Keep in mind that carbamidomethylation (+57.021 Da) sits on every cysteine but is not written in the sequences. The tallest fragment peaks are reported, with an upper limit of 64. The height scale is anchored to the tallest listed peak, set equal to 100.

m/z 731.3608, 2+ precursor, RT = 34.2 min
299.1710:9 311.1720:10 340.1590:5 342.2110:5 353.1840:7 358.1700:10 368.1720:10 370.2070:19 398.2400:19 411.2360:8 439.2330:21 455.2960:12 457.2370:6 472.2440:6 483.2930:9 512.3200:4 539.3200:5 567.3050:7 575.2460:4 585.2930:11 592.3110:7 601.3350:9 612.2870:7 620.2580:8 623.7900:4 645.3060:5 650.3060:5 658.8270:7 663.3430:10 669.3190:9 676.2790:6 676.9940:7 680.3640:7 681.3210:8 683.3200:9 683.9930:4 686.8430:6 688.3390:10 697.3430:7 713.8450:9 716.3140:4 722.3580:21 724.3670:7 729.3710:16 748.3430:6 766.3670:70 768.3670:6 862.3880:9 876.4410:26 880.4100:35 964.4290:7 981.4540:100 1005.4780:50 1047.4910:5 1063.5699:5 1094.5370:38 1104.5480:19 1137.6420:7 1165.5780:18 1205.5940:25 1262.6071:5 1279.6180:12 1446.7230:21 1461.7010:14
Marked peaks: 398.2400 (y(4)); 729.3710 (y(7) +ETT); 876.4410 (y(8) +F); 1005.4780 (y(9) +E); 1104.5480 (y(10) +V); 1205.5940 (y(11) +T); 358.1700 (b(4)); 457.2370 (b(5) +V); 862.3880 (b(8) +EFE); 686.8430 (y(13)-H2O++); 340.1590 (b(4)-H2O); 716.3140 (b(7)-NH3); 722.3580 (precursor-H2O++); 1461.7010 (precursor)
Top candidate: AGQTVEFETTPGPK (confidence 99%)
Mods: none; Elemental formula: C64H100N16O23; Monoisotopic mass: 1460.7147 Da; Explained intensity: 27%; Backbone bonds with an ion: 7 of 13; Measured neutral mass: 1460.707 Da

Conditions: Cleaved with trypsin. Acquisition was done on timsTOF Pro.